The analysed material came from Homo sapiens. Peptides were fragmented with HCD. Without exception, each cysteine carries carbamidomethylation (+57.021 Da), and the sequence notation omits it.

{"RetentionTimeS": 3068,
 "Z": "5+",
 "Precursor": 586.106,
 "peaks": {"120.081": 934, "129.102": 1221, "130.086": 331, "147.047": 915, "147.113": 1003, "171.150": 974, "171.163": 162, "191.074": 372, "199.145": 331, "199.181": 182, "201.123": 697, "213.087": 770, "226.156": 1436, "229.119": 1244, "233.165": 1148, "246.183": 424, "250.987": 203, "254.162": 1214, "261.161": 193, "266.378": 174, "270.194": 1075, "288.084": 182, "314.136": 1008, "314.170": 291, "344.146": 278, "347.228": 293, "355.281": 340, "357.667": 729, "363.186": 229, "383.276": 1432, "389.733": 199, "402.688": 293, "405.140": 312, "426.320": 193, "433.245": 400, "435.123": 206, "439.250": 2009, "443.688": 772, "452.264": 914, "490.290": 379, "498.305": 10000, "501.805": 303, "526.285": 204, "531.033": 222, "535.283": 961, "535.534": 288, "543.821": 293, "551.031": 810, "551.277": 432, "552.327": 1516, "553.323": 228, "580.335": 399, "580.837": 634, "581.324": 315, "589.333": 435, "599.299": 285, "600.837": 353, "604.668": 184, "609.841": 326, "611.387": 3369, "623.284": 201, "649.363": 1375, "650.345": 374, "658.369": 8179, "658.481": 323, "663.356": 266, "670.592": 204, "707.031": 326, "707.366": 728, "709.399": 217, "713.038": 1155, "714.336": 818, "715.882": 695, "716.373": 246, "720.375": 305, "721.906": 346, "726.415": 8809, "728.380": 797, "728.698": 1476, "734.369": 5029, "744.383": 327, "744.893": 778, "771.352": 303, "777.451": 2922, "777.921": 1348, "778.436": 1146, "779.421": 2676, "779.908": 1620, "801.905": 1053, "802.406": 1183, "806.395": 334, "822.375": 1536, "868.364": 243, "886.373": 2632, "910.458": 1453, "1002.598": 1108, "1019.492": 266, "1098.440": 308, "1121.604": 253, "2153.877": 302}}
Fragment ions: b4 498.305 | b6 726.415 | y12 2+ 658.369 | y20 3+ 734.369 | b5 611.387 | y7 777.451 | y12 3+ 439.250 | y10 2+ 552.327 | int. PK 226.156 | b3 383.276 | y12-H2O 2+ 649.363 | int. LD 229.119 | y1-H2O 129.102 | int. PR 254.162 | y15 2+ M+1 802.406 | y9 1002.598 | b2 270.194 | y15 2+ 801.905 | int. PDT 314.136 | y1 147.113 | imm F 120.081 | int. PRPT 452.264 | int. DP 213.087 | y13-NH3 2+ 707.366 | int. TV 201.123 | y13 2+ 715.882 | b10 2+ 589.333 | y2 246.183 | b10-H2O 2+ 580.335 | b8 2+ 490.290 | y11-H2O 2+ 600.837 | a3 355.281 | b14 2+ 806.395 | y1-NH3 130.086 | y14 2+ 744.383 | y11 2+ 609.841 | y5 581.324 | b12 2+ 720.375 | y9 2+ 501.805 | y3 347.228 | y10-NH3 2+ 543.821 | int. PRPTM[Oxidation] 599.299 | int. DLD 344.146 | int. DGD 288.084
Top candidate: RLLDLDPRPTM[Oxidation]DGDPDTPKPVSFTVK 0.99
Molecular formula: C128H208N34O42S
Monoisotopic mass: 2925.4906 Da
Explained intensity: 66%
Bond coverage: 19 of 25
Protein's organism: Homo sapiens
Observed mass: 2925.494 Da
Order not shown by the fragments: R1-L2, P7-R8, P9-T10, P18-K19, P20-V21, S22-F23